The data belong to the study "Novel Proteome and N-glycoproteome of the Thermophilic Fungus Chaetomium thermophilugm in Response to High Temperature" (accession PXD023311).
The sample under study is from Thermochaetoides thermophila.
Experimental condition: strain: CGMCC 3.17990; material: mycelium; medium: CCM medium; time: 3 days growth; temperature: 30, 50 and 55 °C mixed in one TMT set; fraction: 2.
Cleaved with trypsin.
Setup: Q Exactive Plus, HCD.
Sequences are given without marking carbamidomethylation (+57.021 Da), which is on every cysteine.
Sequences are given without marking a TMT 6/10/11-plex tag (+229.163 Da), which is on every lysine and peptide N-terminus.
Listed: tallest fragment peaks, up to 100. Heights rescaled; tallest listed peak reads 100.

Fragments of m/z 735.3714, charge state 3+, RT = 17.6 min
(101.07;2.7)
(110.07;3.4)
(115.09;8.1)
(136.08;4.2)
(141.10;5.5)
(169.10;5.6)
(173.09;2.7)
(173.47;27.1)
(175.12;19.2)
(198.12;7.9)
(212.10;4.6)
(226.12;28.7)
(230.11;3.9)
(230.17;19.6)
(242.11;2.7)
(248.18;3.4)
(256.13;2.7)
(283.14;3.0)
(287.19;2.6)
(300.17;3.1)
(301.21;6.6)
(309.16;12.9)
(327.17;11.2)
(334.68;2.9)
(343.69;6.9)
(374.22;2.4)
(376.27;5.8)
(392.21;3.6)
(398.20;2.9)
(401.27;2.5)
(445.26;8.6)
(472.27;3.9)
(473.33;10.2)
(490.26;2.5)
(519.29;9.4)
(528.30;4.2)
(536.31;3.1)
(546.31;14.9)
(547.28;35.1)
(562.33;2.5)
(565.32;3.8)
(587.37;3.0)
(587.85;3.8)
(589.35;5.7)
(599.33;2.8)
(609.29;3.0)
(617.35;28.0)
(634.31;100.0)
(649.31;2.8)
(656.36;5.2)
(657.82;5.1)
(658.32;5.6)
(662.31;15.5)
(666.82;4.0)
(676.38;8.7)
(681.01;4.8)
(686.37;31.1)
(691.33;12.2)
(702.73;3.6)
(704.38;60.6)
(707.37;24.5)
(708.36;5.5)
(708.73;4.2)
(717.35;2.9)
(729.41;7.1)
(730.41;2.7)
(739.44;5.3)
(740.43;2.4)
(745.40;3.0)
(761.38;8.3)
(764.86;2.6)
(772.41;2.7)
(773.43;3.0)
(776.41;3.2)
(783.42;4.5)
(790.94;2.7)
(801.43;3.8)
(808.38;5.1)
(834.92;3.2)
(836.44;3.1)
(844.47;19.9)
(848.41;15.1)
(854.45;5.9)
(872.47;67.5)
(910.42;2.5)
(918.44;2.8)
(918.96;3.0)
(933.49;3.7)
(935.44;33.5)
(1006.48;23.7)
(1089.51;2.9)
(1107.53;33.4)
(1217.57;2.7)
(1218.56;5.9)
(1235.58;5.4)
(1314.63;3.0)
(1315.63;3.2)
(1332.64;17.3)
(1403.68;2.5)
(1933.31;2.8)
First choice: GSATASPAPQTASSVDGSIDR
Confidence in the match: confident
Other possibilities: none found
Mods: only the fixed ones
Elemental formula: C87[13C]4H151N26[15N]O36
Precursor error: +0.2 ppm
Matched intensity: 65%
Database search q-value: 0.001
Neutral mass: 2203.092 Da
Order not fixed by the main ion series: S18-D20
Peak identities:
101.07  Imm-Q
141.10  PA-28 internal
169.10  PA internal
173.09  AT internal
175.12  y(1)
198.12  PQ-28 internal
212.10  QT-18 internal
226.12  PQ internal
230.11  QT internal
230.17  intact tag
256.13  ASP internal
287.19  b(1)
309.16  PQT-18 internal
327.17  PQT internal
374.22  b(2)
398.20  APQT internal
445.26  b(3)
490.26  y(4)
528.30  b(4)-18
546.31  b(4)
547.28  y(5)
589.35  a(5)
599.33  b(5)-18
609.29  y(12)-18(2+)
617.35  b(5)
657.82  y(13)-18(2+)
658.32  y(13)-17(2+)
662.31  y(6)
666.82  y(13)(2+)
676.38  a(6)
686.37  b(6)-18
704.38  b(6)
761.38  y(7)
773.43  a(7)
783.42  b(7)-18
801.43  b(7)
844.47  a(8)
848.41  y(8)
854.45  b(8)-18
872.47  b(8)
935.44  y(9)
1006.48  y(10)
1089.51  y(11)-18
1107.53  y(11)
1217.57  y(12)-18
1218.56  y(12)-17
1235.58  y(12)
1314.63  y(13)-18
1315.63  y(13)-18 13C
1332.64  y(13)
1403.68  y(14)